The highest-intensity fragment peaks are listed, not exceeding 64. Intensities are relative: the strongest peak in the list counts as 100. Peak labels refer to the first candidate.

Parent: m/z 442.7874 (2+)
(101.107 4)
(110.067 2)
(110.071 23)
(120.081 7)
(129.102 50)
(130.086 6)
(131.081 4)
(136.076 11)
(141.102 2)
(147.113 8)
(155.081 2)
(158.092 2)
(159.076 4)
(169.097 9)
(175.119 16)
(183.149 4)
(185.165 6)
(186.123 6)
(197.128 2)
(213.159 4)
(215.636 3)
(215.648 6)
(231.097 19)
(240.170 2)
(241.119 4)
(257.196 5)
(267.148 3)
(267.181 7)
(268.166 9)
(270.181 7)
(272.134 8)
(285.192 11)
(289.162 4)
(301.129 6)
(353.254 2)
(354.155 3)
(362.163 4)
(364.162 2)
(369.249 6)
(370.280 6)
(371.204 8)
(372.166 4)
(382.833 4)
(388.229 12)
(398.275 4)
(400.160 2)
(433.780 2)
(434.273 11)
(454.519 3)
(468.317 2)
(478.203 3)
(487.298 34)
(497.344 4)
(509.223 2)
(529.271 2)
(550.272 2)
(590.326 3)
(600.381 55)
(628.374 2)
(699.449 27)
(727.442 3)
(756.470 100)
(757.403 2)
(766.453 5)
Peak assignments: {"175.119": "y1", "289.162": "y2", "388.229": "y3", "487.298": "y4", "600.381": "y5", "699.449": "y6", "756.470": "y7", "186.123": "b2", "285.192": "b3", "398.275": "b4", "497.344": "b5", "158.092": "y1-NH3", "272.134": "y2-NH3", "371.204": "y3-NH3", "169.097": "b2-NH3", "267.181": "b3-H2O", "268.166": "b3-NH3", "240.170": "b5-H2O++", "101.107": "a1", "257.196": "a3", "370.280": "a4", "433.780": "parent-H2O++", "434.273": "parent-NH3++", "185.165": "internal-VI-CO", "213.159": "internal-VI", "270.181": "internal-GVI", "369.249": "internal-GVIV"}
Putative peptide: KGVIVVNR
Certainty: medium, 65%
Other possibilities: KGIVVVNR (very low, 10%)

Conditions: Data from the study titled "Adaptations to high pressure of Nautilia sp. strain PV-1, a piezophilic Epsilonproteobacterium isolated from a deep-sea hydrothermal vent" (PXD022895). Origin (species): Nautilia sp. PV-1. Sample conditions: strain: PV-1; material: cells; genome: NZ_CP026530. The proteins underwent trypsin digestion. Instrument = Q Exactive HF.